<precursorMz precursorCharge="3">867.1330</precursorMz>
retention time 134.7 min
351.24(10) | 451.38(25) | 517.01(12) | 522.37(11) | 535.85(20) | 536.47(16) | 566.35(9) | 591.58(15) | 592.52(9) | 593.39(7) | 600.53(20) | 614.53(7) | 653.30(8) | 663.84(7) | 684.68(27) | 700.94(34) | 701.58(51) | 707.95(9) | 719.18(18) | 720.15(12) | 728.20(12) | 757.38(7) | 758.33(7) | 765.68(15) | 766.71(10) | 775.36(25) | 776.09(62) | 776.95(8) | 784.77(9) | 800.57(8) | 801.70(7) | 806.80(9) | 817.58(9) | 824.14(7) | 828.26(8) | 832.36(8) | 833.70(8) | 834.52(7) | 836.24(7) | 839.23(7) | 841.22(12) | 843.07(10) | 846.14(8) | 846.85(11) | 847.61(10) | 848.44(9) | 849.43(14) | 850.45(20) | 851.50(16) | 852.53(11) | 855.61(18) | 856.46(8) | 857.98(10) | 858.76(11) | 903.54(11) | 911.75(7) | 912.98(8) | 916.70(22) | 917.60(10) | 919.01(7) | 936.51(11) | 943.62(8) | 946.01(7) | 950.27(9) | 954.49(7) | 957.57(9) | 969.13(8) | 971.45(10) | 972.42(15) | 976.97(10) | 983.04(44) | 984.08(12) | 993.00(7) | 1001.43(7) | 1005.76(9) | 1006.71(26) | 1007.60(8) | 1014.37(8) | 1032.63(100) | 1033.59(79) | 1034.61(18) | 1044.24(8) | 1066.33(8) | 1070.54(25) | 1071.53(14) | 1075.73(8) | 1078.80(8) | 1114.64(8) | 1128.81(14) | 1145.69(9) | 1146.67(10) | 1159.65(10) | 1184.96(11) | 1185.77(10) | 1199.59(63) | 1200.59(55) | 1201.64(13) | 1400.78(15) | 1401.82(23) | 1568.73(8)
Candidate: [TMTpro]-GGFSFGNVEPASLPSASVFVLGR 90%
Modified residues: a TMTpro tag on the N-terminus; Chemical formula: C113[13C]7H184N28[15N]2O34; Precursor error: +0.2 ppm; Intensity explained: 35%; Protein match: Nuclear pore complex protein Nup153 (NUP153, P49790); Location: 1080-1102; Species: Homo sapiens; Measured neutral mass: 2598.377 Da; Residues whose order the peaks leave open: G1-F3, G6-N7, P10-A11, P14-F19, V20-L21, G22-R23
Marked peaks:
- 1032.63: y(10)
- 517.01: y(10)(2+)
- 1145.69: y(11)
- 1400.78: y(14)
- 700.94: y(14)(2+)
- 765.68: y(15)(2+)
- 566.35: b(3)
- 653.30: b(4)
- 800.57: b(5)
- 971.45: b(7)
- 1070.54: b(8)
- 1199.59: b(9)
- 684.68: b(11)(2+)
- 728.20: b(12)(2+)
- 784.77: b(13)(2+)
- 1078.80: b(19)(2+)
- 1184.96: b(21)(2+)
- 954.49: b(7)-NH3
- 824.14: b(14)-H2O(2+)
- 1033.59: y(10) iso1
- 1071.53: b(8) iso1
- 1200.59: b(9) iso1

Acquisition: The sample analysed here came from Homo sapiens. Sample conditions: strain: HEK293T; material: cultured cells; extract: AHA-labelled newly synthesized proteins, streptavidin enrichment. Digested with trypsin. Recorded with CID fragmentation (instrument: Orbitrap Fusion Lumos). Low-resolution MS/MS; allow 0.5 m/z on fragment masses.